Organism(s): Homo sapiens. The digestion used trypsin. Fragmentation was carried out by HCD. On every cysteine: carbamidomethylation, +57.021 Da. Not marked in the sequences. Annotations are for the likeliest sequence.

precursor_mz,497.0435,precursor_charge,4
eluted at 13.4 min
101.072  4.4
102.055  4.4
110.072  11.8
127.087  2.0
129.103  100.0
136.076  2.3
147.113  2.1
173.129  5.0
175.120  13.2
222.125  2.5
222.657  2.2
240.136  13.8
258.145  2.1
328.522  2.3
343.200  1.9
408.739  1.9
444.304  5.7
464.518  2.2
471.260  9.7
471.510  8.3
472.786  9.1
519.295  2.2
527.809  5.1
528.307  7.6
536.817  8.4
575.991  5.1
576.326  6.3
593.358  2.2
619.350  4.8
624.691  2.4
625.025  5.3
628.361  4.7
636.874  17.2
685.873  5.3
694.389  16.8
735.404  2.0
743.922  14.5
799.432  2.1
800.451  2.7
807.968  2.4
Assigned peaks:
* 175.120 = y1
* 444.304 = y3
* 222.657 = y3²⁺
* 408.739 = y6²⁺
* 472.786 = y7²⁺
* 536.817 = y8²⁺
* 593.358 = y9²⁺
* 636.874 = y10²⁺
* 694.389 = y11²⁺
* 743.922 = y12²⁺
* 807.968 = y13²⁺
* 624.691 = y15³⁺
* 800.451 = b7
* 527.809 = y8-H2O²⁺
* 528.307 = y8-NH3²⁺
* 628.361 = y10-NH3²⁺
* 685.873 = y11-NH3²⁺
* 735.404 = y12-NH3²⁺
* 343.200 = int(KVD)
* 101.072 = imm Q
* 102.055 = imm E
First choice: LKEKVDSLQKEKDRLR
Posterior probability: 99%
Modifications: none
Formula: C85H153N27O27
Precursor mass error: +1.0 ppm
Taxon: Homo sapiens
Observed mass: 1984.145 Da
Residues whose order the peaks leave open: K2-E3, E11-D13, R14-L15